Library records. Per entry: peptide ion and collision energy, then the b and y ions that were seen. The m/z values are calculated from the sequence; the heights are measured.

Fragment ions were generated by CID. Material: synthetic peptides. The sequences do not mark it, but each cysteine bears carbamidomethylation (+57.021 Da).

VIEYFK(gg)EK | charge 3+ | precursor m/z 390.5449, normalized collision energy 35
147.113 | 4 y1,
213.160 | 43 b2,
259.650 | 4 y3++,
276.155 | 26 y2,
333.184 | 9 y4++,
342.202 | 8 b3,
414.716 | 11 y5++,
447.740 | 4 b6++,
479.237 | 100 y6++,
505.266 | 15 b4,
512.261 | 2 b7++,
518.293 | 32 y3,
535.779 | 37 y7++,
652.334 | 4 b5,
665.362 | 13 y4,
828.425 | 5 y5

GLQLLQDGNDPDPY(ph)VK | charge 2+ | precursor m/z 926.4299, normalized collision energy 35
299.171 | 4 b3,
412.255 | 9 b4,
489.211 | 10 y3,
514.210 | 3 y8++,
525.340 | 33 b5,
542.721 | 8 y9++,
586.264 | 90 y4,
600.234 | 11 y10++,
653.398 | 15 b6,
664.264 | 10 y11++,
701.291 | 19 y5,
720.806 | 7 y12++,
768.425 | 44 b7,
777.348 | 25 y13++,
798.343 | 85 y6,
825.446 | 24 b8,
841.377 | 20 y14++,
897.919 | 100 y15++,
913.370 | 26 y7,
939.489 | 8 b9,
1027.413 | 5 y8,
1054.516 | 44 b10,
1084.435 | 47 y9,
1151.569 | 23 b11,
1199.462 | 31 y10,
1266.596 | 56 b12,
1327.520 | 8 y11,
1363.649 | 6 b13,
1440.604 | 13 y12,
1553.688 | 6 y13,
1606.678 | 10 b14,
1705.747 | 16 b15

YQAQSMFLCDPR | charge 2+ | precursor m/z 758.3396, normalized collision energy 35
272.172 | 86 y2,
292.129 | 30 b2,
363.166 | 12 b3,
387.199 | 9 y3,
469.715 | 4 y7++,
491.225 | 6 b4,
513.231 | 3 y8++,
547.229 | 37 y4,
577.260 | 4 y9++,
578.257 | 6 b5,
612.779 | 15 y10++,
660.313 | 40 y5,
676.808 | 5 y11++,
709.297 | 15 b6,
807.382 | 47 y6,
856.366 | 15 b7,
938.422 | 25 y7,
969.450 | 16 b8,
1025.454 | 56 y8,
1129.480 | 19 b9,
1153.513 | 19 y9,
1224.550 | 79 y10,
1244.507 | 100 b10,
1341.560 | 4 b11